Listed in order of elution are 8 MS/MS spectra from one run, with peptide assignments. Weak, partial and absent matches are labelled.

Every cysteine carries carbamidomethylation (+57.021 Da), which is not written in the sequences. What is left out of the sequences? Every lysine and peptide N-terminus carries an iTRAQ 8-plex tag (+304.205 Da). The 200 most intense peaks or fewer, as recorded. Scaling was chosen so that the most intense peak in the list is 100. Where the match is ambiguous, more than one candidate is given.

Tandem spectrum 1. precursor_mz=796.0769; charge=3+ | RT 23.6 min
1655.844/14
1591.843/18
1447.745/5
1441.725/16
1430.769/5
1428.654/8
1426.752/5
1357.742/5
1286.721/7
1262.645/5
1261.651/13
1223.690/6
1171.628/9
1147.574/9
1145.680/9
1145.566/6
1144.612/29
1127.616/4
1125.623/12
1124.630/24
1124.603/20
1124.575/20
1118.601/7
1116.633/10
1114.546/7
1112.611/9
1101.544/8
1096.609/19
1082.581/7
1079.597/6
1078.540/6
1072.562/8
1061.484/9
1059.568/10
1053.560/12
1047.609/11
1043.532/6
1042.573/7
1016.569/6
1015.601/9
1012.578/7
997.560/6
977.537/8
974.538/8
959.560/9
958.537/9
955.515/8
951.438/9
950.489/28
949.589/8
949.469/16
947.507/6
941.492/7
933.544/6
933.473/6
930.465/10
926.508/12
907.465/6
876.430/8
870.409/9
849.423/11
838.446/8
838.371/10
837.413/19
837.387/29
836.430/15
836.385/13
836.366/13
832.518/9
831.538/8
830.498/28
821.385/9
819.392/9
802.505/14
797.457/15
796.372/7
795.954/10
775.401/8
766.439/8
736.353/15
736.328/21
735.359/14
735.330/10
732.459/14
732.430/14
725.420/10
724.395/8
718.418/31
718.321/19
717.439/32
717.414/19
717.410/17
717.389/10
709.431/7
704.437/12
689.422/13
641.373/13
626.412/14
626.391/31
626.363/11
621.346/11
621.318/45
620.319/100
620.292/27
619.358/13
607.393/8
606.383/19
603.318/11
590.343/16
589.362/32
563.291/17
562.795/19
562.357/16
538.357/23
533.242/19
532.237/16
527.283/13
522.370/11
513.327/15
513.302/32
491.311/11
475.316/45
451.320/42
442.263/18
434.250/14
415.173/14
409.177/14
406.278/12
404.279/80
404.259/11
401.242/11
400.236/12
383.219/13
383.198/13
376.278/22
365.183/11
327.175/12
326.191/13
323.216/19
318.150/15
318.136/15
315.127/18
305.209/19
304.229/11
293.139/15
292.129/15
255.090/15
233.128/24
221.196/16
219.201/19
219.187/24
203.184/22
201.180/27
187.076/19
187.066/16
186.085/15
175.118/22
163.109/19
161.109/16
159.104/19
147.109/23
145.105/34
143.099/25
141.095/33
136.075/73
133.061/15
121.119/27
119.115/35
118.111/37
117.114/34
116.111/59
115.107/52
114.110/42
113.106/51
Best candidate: VANQLQGEYQLTN(deam)GYGPAR with an M+2 precursor, probability 0.90
Assigned peaks:
y1 +R 175.118
y8 836.385
y9 +L 949.469
b1 +V 404.279
b2 +A 475.316
b3 +N 589.362
b4 +Q 717.414
b5 +L 830.498
b8 +QGE 1144.612
y4-NH3 383.198
b7-H2O 997.560
a4 689.422
a5 802.505
a8 1116.633
int QGE 315.127
imm Y 136.075
tag ion 305.209
reporter ion 113.106
reporter ion 114.110
reporter ion 115.107
reporter ion 116.111
reporter ion 117.114
reporter ion 118.111
reporter ion 119.115
reporter ion 121.119
b4 M+1 718.418
y8 M+1 837.387

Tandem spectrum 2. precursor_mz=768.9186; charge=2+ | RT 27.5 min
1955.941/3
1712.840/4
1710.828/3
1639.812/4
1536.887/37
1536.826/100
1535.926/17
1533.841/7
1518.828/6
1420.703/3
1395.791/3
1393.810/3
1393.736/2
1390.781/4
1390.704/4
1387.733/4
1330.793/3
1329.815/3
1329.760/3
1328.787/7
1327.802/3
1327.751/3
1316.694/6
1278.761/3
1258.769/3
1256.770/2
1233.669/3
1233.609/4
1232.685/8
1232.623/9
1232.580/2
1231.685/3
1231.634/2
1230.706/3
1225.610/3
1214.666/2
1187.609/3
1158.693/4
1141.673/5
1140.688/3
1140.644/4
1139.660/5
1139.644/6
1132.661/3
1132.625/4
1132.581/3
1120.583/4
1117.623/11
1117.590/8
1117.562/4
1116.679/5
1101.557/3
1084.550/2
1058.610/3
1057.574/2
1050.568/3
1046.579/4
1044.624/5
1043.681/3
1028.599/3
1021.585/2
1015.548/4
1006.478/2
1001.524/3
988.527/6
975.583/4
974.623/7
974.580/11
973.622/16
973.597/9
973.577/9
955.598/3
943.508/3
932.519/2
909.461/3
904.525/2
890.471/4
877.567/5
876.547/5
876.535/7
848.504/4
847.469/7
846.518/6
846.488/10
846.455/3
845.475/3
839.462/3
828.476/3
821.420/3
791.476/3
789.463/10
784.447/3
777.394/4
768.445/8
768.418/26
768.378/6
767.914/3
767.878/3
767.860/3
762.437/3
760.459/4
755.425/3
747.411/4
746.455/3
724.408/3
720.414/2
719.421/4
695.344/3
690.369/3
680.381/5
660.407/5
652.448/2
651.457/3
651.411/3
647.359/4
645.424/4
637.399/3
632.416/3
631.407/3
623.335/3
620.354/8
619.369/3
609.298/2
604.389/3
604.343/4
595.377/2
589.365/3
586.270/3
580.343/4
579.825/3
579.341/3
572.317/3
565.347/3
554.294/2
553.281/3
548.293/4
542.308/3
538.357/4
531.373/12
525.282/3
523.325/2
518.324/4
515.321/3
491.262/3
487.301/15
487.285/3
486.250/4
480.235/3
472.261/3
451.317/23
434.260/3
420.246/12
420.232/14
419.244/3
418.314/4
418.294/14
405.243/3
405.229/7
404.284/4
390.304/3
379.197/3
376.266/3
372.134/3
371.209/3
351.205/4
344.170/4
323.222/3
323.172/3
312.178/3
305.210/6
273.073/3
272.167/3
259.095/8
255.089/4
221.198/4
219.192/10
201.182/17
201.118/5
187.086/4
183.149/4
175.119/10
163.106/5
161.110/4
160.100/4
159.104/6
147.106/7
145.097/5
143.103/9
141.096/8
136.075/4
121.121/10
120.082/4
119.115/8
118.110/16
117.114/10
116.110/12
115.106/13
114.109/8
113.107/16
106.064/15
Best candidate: DAGVISGLN(deam)VMR, probability 0.70
Assigned peaks:
y1 +R 175.119
y3 +VM 405.229
y6 +GLN(deam) 690.369
y7 +S 777.394
y8 +I 890.471
y10 +GV 1046.579
y11 +A 1117.590
b1 +D 420.246
b3 +AG 548.293
b4 +V 647.359
b5 +I 760.459
b6 +S 847.469
b9 +GLN(deam) 1132.625
b10 +V 1231.685
b10-NH3 1214.666
a4 619.369
prec 1536.826
reporter ion 113.107
reporter ion 114.109
reporter ion 115.106
reporter ion 116.110
reporter ion 117.114
reporter ion 118.110
reporter ion 119.115
reporter ion 121.121

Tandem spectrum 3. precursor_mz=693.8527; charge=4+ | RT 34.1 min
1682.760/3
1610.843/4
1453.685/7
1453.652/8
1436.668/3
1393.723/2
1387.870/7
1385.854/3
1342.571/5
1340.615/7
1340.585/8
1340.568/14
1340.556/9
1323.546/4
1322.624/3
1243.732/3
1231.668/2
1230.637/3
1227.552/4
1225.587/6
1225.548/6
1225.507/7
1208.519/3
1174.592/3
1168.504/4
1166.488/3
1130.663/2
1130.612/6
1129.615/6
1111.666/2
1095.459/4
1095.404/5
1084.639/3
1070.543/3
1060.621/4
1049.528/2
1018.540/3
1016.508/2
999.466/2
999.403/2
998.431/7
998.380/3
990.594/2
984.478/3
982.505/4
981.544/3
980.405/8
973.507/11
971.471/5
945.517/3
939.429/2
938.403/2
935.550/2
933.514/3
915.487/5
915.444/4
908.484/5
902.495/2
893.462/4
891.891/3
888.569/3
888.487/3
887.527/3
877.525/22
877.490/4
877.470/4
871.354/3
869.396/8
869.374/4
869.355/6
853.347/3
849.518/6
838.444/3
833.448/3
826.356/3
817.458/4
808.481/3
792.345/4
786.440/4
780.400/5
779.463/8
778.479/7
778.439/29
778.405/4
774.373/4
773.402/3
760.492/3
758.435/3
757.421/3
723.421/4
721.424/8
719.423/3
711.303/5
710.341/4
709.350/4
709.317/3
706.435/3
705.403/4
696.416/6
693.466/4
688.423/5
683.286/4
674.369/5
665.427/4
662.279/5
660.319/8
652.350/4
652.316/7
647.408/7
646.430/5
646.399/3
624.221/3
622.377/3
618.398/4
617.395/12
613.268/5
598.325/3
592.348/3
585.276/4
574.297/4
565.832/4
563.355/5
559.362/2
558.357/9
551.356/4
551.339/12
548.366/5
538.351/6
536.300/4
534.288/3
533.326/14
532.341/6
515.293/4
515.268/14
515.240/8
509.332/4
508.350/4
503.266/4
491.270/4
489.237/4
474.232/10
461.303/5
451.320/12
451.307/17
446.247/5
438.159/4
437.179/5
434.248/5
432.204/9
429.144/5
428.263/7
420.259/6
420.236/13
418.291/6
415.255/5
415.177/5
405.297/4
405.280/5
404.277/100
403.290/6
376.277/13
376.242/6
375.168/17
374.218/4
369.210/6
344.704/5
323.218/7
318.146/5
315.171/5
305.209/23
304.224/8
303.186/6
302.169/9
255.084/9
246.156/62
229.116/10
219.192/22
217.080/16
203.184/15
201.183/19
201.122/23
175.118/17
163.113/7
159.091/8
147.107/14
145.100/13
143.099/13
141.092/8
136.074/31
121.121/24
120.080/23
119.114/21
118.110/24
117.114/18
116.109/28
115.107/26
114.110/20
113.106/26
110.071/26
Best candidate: VPGYGVITN(deam)IIN(deam)GGLECGHGPDAR, probability 0.50; else VPGYGVITNIIN(deam)GGLECGHGPDAR with an M+1 precursor, probability 0.45
The 1 Da shift has two readings: isotope or deamidation.
Assigned peaks under the best match:
y1 +R 175.118
y2 +A 246.156
y6 652.316
y7 +G 709.350
y8 +C 869.355
y11 +GLE 1168.504
y12 +G 1225.548
y12++ 613.268
y13 +N(deam) 1340.568
y14 +I 1453.652
y17++ +TN(deam)I 891.891
b1 +V 404.277
b3 +PG 558.357
b4 +Y 721.424
b5 +G 778.439
b6 +V 877.525
b7 +I 990.594
y6-NH3++ 318.146
y9-H2O 980.405
y12-NH3 1208.519
y13-NH3 1323.546
y13-NH3++ 662.279
y18-H2O++ 939.429
a6 849.518
int PGYG 375.168
int PGYGV 474.232
imm H 110.071
imm Y 136.074
reporter ion 113.106
reporter ion 114.110
reporter ion 115.107
reporter ion 116.109
reporter ion 117.114
reporter ion 118.110
reporter ion 119.114
reporter ion 121.121
b1 M+1 405.280
b3 M+1 559.362

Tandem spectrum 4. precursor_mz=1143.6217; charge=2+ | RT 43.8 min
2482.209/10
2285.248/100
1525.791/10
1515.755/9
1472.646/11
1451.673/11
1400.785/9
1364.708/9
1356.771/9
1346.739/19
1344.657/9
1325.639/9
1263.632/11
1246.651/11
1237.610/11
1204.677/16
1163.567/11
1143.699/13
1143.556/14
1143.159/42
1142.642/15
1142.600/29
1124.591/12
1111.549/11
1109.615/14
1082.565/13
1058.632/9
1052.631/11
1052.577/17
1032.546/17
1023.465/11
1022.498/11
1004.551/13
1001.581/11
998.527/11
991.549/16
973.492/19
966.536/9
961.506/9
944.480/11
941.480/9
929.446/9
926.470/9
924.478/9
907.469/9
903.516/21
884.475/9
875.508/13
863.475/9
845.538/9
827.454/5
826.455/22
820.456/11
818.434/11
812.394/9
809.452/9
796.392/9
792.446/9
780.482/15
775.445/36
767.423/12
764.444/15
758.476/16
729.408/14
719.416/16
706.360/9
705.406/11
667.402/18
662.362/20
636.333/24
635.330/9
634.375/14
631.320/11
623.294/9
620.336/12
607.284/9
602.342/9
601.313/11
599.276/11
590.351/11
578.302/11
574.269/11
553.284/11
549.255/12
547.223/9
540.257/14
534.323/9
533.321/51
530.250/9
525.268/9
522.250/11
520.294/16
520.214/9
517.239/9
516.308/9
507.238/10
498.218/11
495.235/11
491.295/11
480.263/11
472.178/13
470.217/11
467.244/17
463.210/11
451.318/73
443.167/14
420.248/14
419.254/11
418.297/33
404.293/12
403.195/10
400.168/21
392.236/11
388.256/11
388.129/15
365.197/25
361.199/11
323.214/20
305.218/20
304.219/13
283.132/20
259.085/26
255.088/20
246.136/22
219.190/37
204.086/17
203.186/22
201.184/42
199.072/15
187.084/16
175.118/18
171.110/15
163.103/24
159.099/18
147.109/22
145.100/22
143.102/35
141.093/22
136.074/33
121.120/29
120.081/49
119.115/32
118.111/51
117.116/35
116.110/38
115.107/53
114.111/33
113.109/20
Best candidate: IDELQESLNSAISEK with an M+2 precursor, probability 0.95
Assigned peaks:
y1 +K 451.318
y3 +SE 667.402
y4 +I 780.482
y7 +NSA 1052.577
b1 +I 418.297
b2 +D 533.321
b3 +E 662.362
b4 +L 775.445
b5 +Q 903.516
b6 +E 1032.546
y10-NH3 1364.708
a3 634.375
a5 875.508
a6 1004.551
reporter ion 113.109
reporter ion 114.111
reporter ion 115.107
reporter ion 116.110
reporter ion 117.116
reporter ion 118.111
reporter ion 119.115
reporter ion 121.120
b2 M+1 534.323

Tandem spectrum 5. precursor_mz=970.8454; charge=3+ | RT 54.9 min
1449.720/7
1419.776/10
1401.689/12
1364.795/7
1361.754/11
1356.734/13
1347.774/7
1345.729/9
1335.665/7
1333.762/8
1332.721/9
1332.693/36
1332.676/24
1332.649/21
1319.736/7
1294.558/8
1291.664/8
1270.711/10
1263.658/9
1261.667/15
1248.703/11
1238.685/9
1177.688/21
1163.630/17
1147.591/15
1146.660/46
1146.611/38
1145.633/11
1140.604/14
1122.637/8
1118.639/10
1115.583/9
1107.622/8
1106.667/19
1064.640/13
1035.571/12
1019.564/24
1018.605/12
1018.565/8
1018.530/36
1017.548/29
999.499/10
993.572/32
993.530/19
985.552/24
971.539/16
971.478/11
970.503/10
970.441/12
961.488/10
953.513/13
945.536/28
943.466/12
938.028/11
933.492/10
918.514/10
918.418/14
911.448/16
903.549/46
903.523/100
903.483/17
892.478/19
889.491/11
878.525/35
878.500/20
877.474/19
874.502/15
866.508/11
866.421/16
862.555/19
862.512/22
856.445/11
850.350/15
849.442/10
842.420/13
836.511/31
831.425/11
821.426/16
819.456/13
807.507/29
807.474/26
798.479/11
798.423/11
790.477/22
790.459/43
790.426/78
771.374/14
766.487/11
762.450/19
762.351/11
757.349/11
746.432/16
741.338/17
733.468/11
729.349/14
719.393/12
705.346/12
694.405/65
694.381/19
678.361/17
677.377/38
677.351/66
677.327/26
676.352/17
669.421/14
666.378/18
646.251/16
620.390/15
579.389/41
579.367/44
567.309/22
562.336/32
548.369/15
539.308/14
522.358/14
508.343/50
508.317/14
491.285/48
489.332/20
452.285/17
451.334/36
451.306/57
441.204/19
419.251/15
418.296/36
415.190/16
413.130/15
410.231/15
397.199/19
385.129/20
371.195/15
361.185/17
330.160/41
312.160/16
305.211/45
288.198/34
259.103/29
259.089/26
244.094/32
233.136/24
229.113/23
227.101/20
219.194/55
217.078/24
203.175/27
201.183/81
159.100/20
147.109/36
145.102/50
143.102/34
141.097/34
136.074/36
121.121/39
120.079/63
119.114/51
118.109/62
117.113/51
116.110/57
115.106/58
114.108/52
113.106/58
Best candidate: WADLIDQN(deam)ASELAALDAIDAGK with an M+1 precursor, probability 0.55; else WADLIDQ(deam)NASELAALDAIDAGK with an M+1 precursor, probability 0.30
Assigned peaks under the best match:
y2 +GK 508.343
y3 +A 579.367
y4 +D 694.405
y5 +I 807.474
y6 +A 878.525
y9 +ALD 1177.688
y10 +A 1248.703
b1 +W 491.285
b2 +A 562.336
b3 +D 677.351
b4 +L 790.426
b5 +I 903.523
b6 +D 1018.565
b7 +Q 1146.611
b9 +N(deam)A 1332.676
y4-NH3 677.377
y5-NH3 790.459
b10-H2O 1401.689
a4 762.450
int DAG 244.094
int AALD 371.195
tag ion 305.211
reporter ion 113.106
reporter ion 114.108
reporter ion 115.106
reporter ion 116.110
reporter ion 117.113
reporter ion 118.109
reporter ion 119.114
reporter ion 121.121
b6 M+1 1019.564

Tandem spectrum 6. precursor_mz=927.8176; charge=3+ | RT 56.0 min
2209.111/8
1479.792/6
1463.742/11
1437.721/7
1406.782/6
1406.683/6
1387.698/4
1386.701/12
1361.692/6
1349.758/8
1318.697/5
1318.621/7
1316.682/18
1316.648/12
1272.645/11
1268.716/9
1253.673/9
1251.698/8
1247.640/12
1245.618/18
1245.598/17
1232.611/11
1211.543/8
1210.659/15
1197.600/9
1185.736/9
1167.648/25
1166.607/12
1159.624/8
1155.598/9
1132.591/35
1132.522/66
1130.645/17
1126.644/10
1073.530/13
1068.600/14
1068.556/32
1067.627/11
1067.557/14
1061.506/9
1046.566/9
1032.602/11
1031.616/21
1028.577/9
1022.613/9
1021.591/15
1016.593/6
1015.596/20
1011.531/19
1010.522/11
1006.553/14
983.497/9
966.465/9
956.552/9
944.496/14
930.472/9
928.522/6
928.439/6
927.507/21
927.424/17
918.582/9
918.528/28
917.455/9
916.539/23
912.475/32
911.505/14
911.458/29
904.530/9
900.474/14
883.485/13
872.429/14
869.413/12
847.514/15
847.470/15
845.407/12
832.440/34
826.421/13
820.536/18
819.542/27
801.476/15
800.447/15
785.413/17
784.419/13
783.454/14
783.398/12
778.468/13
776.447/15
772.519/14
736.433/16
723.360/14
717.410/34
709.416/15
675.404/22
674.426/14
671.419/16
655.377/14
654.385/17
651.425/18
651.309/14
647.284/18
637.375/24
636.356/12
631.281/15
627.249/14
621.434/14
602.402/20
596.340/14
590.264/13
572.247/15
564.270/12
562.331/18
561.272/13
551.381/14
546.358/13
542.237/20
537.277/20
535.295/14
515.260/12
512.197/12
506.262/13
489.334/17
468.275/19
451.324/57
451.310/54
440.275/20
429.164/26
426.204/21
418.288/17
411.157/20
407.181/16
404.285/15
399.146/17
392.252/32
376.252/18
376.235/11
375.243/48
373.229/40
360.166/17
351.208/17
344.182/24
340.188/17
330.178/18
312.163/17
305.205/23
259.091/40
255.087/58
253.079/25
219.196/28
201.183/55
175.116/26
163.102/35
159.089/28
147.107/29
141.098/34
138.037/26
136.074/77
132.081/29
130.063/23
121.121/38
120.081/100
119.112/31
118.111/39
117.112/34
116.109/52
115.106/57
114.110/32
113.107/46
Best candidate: no peptide assigned

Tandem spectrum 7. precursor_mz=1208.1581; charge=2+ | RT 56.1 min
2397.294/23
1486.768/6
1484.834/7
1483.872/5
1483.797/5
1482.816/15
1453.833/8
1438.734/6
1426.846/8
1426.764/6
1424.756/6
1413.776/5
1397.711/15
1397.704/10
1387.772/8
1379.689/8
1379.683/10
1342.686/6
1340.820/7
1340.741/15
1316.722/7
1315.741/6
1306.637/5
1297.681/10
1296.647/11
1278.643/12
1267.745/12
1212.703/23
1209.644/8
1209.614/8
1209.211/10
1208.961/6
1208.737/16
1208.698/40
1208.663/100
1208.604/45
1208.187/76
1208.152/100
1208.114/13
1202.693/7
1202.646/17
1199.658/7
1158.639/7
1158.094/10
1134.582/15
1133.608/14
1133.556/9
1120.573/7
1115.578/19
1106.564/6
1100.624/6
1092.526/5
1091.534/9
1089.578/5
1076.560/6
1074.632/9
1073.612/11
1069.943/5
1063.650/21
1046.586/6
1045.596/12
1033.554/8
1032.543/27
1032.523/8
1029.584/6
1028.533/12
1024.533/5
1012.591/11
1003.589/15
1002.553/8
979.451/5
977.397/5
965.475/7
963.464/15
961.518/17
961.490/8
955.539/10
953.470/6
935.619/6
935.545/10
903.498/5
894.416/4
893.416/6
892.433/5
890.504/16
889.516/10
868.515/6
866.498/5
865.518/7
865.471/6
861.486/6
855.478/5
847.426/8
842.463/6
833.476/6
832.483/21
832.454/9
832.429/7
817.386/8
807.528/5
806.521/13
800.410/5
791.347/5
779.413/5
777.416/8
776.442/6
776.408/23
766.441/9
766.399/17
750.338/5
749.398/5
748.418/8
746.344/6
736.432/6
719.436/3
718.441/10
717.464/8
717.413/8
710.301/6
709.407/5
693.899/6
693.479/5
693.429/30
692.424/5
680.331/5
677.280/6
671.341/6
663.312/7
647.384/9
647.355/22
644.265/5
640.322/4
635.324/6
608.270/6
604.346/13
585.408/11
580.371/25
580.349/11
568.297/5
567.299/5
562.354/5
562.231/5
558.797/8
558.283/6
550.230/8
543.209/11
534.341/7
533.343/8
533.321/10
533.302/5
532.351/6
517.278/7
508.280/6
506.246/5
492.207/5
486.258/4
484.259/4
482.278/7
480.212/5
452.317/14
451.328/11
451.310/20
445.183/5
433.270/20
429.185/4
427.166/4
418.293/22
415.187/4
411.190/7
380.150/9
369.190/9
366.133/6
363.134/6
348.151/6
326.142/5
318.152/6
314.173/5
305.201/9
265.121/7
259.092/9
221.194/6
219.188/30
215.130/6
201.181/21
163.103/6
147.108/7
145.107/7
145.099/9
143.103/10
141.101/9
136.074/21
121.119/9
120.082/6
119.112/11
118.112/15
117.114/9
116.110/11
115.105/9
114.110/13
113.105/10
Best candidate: QVDEILAELAYVGEEK with an M+1 precursor, probability 0.50
Assigned peaks:
y1 +K 451.310
y2 +E 580.371
y3 +E 709.407
y6 +YVG 1028.533
b1 +Q 433.270
b3 +VD 647.355
b4 +E 776.408
b7 +ILA 1073.612
b8 +E 1202.646
b9 +L 1315.741
y2-H2O 562.354
y4-H2O 748.418
y4-NH3 749.398
imm Y 136.074
reporter ion 113.105
reporter ion 114.110
reporter ion 115.105
reporter ion 116.110
reporter ion 117.114
reporter ion 118.112
reporter ion 119.112
reporter ion 121.119
b4 M+1 777.416

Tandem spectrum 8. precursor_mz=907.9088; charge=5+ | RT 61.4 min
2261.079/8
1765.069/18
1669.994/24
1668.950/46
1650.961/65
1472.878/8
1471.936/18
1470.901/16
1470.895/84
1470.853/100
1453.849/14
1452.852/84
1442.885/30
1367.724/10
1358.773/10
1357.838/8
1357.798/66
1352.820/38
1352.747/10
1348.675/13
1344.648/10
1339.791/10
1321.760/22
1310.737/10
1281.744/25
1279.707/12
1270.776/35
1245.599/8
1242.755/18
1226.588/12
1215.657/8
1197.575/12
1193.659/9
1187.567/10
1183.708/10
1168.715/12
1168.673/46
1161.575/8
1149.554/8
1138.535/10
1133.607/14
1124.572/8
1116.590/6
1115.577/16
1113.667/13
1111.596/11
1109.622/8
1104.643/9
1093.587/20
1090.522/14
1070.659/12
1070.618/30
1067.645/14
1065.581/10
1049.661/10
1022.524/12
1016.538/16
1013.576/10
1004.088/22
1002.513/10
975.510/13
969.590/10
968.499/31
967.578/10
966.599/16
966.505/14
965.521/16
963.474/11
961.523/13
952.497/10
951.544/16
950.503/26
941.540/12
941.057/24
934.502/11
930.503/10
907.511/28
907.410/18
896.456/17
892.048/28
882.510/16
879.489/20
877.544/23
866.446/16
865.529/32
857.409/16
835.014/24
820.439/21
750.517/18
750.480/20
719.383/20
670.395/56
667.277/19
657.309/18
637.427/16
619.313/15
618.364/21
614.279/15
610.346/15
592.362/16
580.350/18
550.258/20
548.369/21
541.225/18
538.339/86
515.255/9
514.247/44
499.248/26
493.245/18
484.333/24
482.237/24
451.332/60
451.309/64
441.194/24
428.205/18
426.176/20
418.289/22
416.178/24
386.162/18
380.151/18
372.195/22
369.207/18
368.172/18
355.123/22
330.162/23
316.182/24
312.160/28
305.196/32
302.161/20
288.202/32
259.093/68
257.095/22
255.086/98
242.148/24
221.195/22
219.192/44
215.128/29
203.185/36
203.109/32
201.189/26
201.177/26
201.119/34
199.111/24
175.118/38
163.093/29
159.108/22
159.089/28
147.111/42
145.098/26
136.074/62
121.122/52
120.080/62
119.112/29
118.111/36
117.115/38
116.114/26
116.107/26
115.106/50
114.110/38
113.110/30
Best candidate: KGEFLSSLPTLVGSLSSSVEGADAAAVAITTTDLVSK with an M+1 precursor, probability 0.90
Assigned peaks:
y3 +VSK 637.427
y4 +L 750.517
y5 +D 865.529
y7 +TT 1067.645
y8 +T 1168.673
y9 +I 1281.744
y10 +A 1352.820
b4 1070.659
b5++ +L 592.362
b6 +S 1270.776
b7 +S 1357.798
b8 +L 1470.895
b10 +PT 1668.950
b12++ +LV 941.057
b13++ +G 969.590
b7-H2O 1339.791
b7-H2O++ 670.395
b8-H2O 1452.852
b10-H2O 1650.961
b11-NH3 1765.069
b14-H2O++ 1004.088
b16-NH3++ 1104.643
a8 1442.885
reporter ion 113.110
reporter ion 114.110
reporter ion 115.106
reporter ion 116.107
reporter ion 116.114
reporter ion 117.115
reporter ion 118.111
reporter ion 119.112
reporter ion 121.122
b8-H2O M+1 1453.849

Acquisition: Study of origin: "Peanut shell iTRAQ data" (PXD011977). Sample species: Arachis hypogaea. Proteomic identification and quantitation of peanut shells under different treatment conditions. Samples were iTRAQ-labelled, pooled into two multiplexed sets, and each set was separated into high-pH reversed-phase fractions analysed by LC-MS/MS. Experimental condition: run type: fraction series; material: shell; extract: high-pH reversed-phase peptide fraction; itraq channels: mixed treatment conditions. Digestion enzyme: trypsin. The spectra were recorded on TripleTOF 5600.